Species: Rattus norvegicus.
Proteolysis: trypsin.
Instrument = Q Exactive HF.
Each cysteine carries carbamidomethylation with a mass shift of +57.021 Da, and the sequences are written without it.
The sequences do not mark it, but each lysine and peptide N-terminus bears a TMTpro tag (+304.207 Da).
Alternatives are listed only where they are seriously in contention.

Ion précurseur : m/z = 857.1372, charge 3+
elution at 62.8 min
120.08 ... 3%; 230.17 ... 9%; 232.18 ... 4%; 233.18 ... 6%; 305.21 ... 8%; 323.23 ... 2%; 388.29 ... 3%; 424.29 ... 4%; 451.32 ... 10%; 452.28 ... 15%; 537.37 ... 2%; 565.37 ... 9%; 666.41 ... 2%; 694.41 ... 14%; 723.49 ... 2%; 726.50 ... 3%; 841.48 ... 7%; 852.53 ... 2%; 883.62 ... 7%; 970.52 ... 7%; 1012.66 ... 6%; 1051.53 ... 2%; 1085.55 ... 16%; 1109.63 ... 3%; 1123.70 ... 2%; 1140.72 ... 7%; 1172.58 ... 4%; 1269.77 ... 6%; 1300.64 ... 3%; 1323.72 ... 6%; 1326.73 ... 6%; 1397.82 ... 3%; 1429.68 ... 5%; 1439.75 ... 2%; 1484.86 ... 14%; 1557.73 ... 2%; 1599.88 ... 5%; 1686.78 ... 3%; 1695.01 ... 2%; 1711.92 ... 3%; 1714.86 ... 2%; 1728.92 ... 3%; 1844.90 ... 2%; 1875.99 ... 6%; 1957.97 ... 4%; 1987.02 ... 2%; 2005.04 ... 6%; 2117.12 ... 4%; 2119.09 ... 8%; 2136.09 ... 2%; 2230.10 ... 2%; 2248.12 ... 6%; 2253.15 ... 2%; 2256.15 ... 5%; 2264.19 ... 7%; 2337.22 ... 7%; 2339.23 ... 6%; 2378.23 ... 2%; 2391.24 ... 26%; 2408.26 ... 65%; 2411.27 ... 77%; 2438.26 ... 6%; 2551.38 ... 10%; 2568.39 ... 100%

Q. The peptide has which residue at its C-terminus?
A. Lysine, K.

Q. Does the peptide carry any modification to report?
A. No modifications to list.

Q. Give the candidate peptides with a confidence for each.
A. FIEFEDSQEQEKK [very strong, 99%]

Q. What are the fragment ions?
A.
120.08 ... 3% [immonium F]; 230.17 ... 9% [?]; 232.18 ... 4% [?]; 233.18 ... 6% [?]; 305.21 ... 8% [intact tag]; 323.23 ... 2% [?]; 388.29 ... 3% [?]; 424.29 ... 4% [a1]; 451.32 ... 10% [y1]; 452.28 ... 15% [b1]; 537.37 ... 2% [a2]; 565.37 ... 9% [b2]; 666.41 ... 2% [a3]; 694.41 ... 14% [b3]; 723.49 ... 2% [?]; 726.50 ... 3% [?]; 841.48 ... 7% [b4]; 852.53 ... 2% [?]; 883.62 ... 7% [y2]; 970.52 ... 7% [b5]; 1012.66 ... 6% [y3]; 1051.53 ... 2% [b12-NH3++]; 1085.55 ... 16% [b6]; 1109.63 ... 3% [?]; 1123.70 ... 2% [y4-NH3]; 1140.72 ... 7% [y4]; 1172.58 ... 4% [b7]; 1269.77 ... 6% [y5]; 1300.64 ... 3% [b8]; 1323.72 ... 6% [?]; 1326.73 ... 6% [?]; 1397.82 ... 3% [y6]; 1429.68 ... 5% [b9]; 1439.75 ... 2% [?]; 1484.86 ... 14% [y7]; 1557.73 ... 2% [b10]; 1599.88 ... 5% [y8]; 1686.78 ... 3% [b11]; 1695.01 ... 2% [?]; 1711.92 ... 3% [?]; 1714.86 ... 2% [?]; 1728.92 ... 3% [y9]; 1844.90 ... 2% [?]; 1875.99 ... 6% [y10]; 1957.97 ... 4% [?]; 1987.02 ... 2% [y11-H2O]; 2005.04 ... 6% [y11]; 2117.12 ... 4% [?]; 2119.09 ... 8% [b12]; 2136.09 ... 2% [?]; 2230.10 ... 2% [?]; 2248.12 ... 6% [?]; 2253.15 ... 2% [?]; 2256.15 ... 5% [?]; 2264.19 ... 7% [?]; 2337.22 ... 7% [?]; 2339.23 ... 6% [?]; 2378.23 ... 2% [?]; 2391.24 ... 26% [?]; 2408.26 ... 65% [?]; 2411.27 ... 77% [?]; 2438.26 ... 6% [?]; 2551.38 ... 10% [?]; 2568.39 ... 100% [?]

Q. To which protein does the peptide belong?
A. C-Jun-amino-terminal kinase-interacting protein 4 (Spag9, A0A0G2K6E8), residues 103 to 115.